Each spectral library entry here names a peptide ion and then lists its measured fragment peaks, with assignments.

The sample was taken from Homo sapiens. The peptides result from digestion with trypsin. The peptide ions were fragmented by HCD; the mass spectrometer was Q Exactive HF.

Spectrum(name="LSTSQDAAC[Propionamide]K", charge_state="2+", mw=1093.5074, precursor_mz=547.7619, mass_to_charge=[84.045, 84.081, 86.097, 87.056, 101.071, 110.072, 129.103, 130.086, 131.118, 132.077, 147.113, 155.118, 158.092, 171.077, 173.128, 175.119, 183.113, 189.087, 201.124, 205.465, 216.098, 226.083, 270.146, 284.161, 288.157, 321.160, 347.228, 392.200, 438.697, 463.235, 512.267, 529.297, 578.262, 689.291, 706.323, 721.316, 793.350, 851.421, 894.399, 981.436], int=[9.5, 13.8, 100.0, 5.9, 9.8, 8.9, 34.3, 9.7, 6.3, 9.5, 24.5, 6.9, 7.5, 6.8, 22.9, 41.4, 6.8, 8.2, 19.3, 9.1, 7.8, 6.0, 8.1, 7.1, 7.2, 20.8, 6.7, 11.0, 11.0, 12.2, 8.4, 24.4, 23.6, 10.5, 8.8, 9.9, 25.7, 11.9, 26.9, 17.3], ann=["imm. Q-NH3", "imm. K-NH3", "imm. L/I", "", "imm. Q", "", "y1-H2O", "y1-NH3", "", "", "y1", "", "", "int(ST-H2O)", "a2", "", "b2-H2O", "int(ST)", "b2", "", "int(SQ)", "", "", "b3-H2O", "", "y2", "", "y3", "y8-H2O++", "y4", "", "", "y5", "y6-NH3", "y6", "", "y7", "", "y8", "y9"])
Est. probability: 0.90